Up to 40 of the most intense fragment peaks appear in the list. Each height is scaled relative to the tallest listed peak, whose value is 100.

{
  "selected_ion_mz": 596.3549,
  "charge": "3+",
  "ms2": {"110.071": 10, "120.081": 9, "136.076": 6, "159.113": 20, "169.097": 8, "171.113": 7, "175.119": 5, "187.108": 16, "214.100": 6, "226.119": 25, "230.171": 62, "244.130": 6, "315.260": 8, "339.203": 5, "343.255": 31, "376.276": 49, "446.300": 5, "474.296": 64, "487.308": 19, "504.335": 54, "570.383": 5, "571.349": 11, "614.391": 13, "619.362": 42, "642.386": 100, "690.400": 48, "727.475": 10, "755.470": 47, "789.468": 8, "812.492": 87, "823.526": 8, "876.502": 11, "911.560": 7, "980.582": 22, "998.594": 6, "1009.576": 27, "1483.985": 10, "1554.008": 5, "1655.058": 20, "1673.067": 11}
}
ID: (tmt)-LMPALGVSVADQK(tmt)
Confidence in the match: 0.99
Lower-ranked matches: n/a
PTMs: a TMT 6/10/11-plex tag on the N-terminus and a TMT 6/10/11-plex tag on K13
Error: +0.0 ppm
Intensity explained: 87%
Bonds covered: 12 of 12
Protein's organism: Homo sapiens
Observed mass: 1786.043 Da
Marked peaks: 642.386 -> b4, 812.492 -> b6, 474.296 -> b2, 230.171 -> cleaved tag, 504.335 -> y2, 376.276 -> y1, 690.400 -> y4, 755.470 -> b5, 619.362 -> y3, 343.255 -> b1, 226.119 -> int(GVS-H2O), 980.582 -> b8-H2O, 159.113 -> int(VS-CO), 487.308 -> y2-NH3, 187.108 -> int(VS), 614.391 -> a4, 876.502 -> y6, 571.349 -> b3, 727.475 -> a5, 789.468 -> y5, 169.097 -> int(PA), 315.260 -> a1, 911.560 -> b7, 171.113 -> int(LG), 244.130 -> int(GVS), 998.594 -> b8, 339.203 -> int(PALG), 446.300 -> a2

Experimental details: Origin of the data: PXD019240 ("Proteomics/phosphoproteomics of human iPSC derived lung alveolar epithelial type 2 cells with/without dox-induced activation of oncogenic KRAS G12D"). This sample is of Homo sapiens origin. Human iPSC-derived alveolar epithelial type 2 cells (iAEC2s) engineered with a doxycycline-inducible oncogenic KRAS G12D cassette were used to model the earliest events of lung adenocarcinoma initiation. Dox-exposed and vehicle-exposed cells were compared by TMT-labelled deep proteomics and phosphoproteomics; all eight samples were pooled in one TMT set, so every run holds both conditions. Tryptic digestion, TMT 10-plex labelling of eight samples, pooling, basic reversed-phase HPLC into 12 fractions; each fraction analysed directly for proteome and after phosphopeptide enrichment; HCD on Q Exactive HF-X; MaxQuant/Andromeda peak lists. Experimental condition: strain: iPSC line with NKX2-1 GFP and SFTPC tdTomato reporters; material: iPSC-derived alveolar epithelial type 2 cells; genotype: doxycycline-inducible KRAS G12D in AAVS1; extract: whole proteome; tmt mix: doxycycline vs vehicle. Proteolysis: trypsin. Acquired on Q Exactive HF-X. Fragment peaks have been charge-reduced to 1+ wherever their charge could be determined.